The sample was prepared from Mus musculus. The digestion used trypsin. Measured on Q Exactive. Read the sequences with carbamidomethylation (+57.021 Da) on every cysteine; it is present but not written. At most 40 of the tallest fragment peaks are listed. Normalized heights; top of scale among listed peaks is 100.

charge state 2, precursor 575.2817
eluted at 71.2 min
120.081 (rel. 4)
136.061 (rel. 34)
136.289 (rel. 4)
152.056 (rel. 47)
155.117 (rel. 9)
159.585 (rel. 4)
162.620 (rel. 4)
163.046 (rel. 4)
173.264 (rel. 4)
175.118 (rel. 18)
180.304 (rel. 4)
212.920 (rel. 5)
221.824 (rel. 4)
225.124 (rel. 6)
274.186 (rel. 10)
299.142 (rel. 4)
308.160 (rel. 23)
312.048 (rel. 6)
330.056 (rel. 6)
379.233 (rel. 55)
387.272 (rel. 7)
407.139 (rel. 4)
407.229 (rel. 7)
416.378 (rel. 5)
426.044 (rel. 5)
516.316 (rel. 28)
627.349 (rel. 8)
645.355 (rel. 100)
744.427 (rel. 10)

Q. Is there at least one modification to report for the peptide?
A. Yes. Modification(s): cyclisation to pyroglutamate on the N-terminus and phosphorylation on T3.

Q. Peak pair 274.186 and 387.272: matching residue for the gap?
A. The distance between the peaks is 113.086, which fits the residue mass of leucine or isoleucine (L/I), 113.084.

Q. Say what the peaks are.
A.
m/z 175.118: y1
m/z 225.124: b2
m/z 274.186: y2
m/z 308.160: b3-H3PO4
m/z 387.272: y3
m/z 407.229: b4-H3PO4
m/z 516.316: y4
m/z 627.349: y5-H2O
m/z 645.355: y5
m/z 744.427: y6

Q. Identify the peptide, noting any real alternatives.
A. [Gln->pyro-Glu]-QIT[Phospho]VEELVR - 99%

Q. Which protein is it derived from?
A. Plectin (Plec, Q9QXS1), residues 4035 to 4043.